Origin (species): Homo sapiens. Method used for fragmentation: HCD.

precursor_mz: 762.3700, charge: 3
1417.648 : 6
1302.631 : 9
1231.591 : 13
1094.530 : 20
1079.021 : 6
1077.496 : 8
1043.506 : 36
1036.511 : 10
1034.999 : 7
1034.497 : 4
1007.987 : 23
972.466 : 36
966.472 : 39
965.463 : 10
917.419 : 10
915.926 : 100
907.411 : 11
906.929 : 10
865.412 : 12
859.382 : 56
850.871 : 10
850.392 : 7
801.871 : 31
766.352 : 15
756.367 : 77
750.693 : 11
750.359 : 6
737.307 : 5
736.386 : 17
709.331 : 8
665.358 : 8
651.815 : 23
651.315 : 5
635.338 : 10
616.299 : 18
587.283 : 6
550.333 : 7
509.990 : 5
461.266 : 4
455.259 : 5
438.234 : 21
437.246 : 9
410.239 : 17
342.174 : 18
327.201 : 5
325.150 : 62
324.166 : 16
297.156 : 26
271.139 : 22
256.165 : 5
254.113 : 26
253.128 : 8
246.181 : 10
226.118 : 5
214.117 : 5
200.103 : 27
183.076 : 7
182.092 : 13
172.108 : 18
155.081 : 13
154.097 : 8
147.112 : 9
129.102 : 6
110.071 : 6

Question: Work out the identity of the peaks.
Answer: immonium H = 110.071, y1-H2O = 129.102, y1 = 147.112, a2 = 172.108, b2-H2O = 182.092, b2-NH3 = 183.076, b2 = 200.103, int. AAA = 214.117, y2 = 246.181, b3-H2O = 253.128, b3-NH3 = 254.113, int. AAI = 256.165, b3 = 271.139, b4-H2O = 324.166, b4-NH3 = 325.150, int. AAAI = 327.201, b4 = 342.174, b5-H2O = 437.246, b5-NH3 = 438.234, b5 = 455.259, y4 = 461.266, b6-H2O = 550.333, b12-H2O^2+ = 587.283, y11^2+ = 616.299, y6 = 635.338, b13-H2O^2+ = 651.315, y12^2+ = 651.815, b7-H2O = 665.358, y13^2+ = 709.331, y7 = 736.386, prec-H2O^3+ = 756.367, y14^2+ = 766.352, y15^2+ = 801.871, y16-NH3^2+ = 850.871, y16^2+ = 859.382, y17-H2O^2+ = 906.929, y17-NH3^2+ = 907.411, y17^2+ = 915.926, b10-H2O = 965.463, y9 = 966.472, y18^2+ = 972.466, y19^2+ = 1007.987, y20-H2O^2+ = 1034.497, y20-NH3^2+ = 1034.999, b11-H2O = 1036.511, y20^2+ = 1043.506, y10-NH3 = 1077.496, y21^2+ = 1079.021, y10 = 1094.530, y11 = 1231.591, y12 = 1302.631, y13 = 1417.648

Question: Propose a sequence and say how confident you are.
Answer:
1. QAAAILDANDAHQTETSSSQVK: 0.99

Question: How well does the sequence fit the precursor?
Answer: A theoretical m/z of 762.3717 puts the error at -2.2 ppm.

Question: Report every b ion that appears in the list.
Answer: b2, b3, b4 and b5.

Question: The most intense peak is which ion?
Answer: The ion at m/z 915.926 is y17^2+, corresponding to the last 17 residues (LDANDAHQTETSSSQVK), charge 2+.